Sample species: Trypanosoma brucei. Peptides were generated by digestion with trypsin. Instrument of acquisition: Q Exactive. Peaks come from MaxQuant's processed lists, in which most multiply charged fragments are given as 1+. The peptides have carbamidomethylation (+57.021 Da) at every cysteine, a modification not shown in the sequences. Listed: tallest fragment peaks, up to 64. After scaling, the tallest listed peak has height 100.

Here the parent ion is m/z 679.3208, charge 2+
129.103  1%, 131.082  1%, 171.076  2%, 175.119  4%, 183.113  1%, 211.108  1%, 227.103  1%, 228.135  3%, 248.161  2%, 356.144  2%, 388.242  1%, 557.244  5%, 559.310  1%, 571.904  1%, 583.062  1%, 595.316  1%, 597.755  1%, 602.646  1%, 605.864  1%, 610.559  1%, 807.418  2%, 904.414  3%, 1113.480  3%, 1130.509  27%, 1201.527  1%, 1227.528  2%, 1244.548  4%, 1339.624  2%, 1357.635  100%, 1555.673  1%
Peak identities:
  175.119 y1
  388.242 y3
  904.414 y7
  1130.509 y9
  1244.548 y10
  228.135 b2
  1113.480 y9-NH3
  557.244 y9-NH3^2
  1227.528 y10-NH3
  211.108 b2-NH3
  1357.635 p
  356.144 internal PEE
Match: LNPEEEEEGRR
Estimated confidence: firm, 99%
Close rivals: n/a
Modifications: none; Calculated monoisotopic mass: 1356.6270 Da; Mass error: +0.1 ppm; Bond coverage: 5 of 10; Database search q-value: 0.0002; Precursor neutral mass: 1356.627 Da